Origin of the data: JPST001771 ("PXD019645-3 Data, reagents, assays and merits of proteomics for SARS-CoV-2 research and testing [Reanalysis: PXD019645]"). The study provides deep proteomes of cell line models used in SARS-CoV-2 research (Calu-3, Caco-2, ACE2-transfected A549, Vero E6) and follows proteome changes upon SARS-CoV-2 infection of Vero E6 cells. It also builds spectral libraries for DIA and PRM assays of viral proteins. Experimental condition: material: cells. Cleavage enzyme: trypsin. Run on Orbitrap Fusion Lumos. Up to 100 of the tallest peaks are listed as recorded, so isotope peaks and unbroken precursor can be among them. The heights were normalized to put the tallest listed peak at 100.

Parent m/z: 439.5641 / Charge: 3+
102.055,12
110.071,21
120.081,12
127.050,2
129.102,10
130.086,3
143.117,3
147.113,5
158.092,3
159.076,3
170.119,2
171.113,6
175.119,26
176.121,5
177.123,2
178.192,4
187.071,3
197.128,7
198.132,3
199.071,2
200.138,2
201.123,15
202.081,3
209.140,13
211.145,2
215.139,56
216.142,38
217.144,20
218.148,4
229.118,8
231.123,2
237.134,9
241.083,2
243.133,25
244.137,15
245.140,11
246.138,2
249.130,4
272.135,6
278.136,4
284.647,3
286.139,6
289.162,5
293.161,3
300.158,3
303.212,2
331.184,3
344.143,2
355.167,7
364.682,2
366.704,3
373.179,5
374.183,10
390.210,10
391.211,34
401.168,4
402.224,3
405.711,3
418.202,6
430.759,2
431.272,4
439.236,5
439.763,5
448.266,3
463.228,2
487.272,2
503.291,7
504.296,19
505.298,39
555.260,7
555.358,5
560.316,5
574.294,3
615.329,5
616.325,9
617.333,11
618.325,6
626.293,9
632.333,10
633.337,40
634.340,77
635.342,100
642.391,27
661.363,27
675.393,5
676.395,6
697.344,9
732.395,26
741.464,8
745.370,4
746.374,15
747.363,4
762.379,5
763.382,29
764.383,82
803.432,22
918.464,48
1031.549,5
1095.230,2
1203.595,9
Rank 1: LGDIDAATEQKR
Reliability: 99%
Modified residues: none; Elemental formula: C54H93N17O21; Calculated mass: 1315.6732 Da; Explained intensity: 18%; Bond coverage: 11 of 11; Neutral mass: 1315.670 Da
Annotation: imm E 102.055; a2 143.117; y1-NH3 158.092; b2 171.113; y1 175.119; y1 isotope 176.121; b3 286.139; y2 303.212; y5++ 331.184; y6++ 366.704; y7++ 402.224; y3 431.272; y4 560.316; y5 661.363; y6 732.395; y7 803.432; y8 918.464; y9 1031.549; y11 1203.595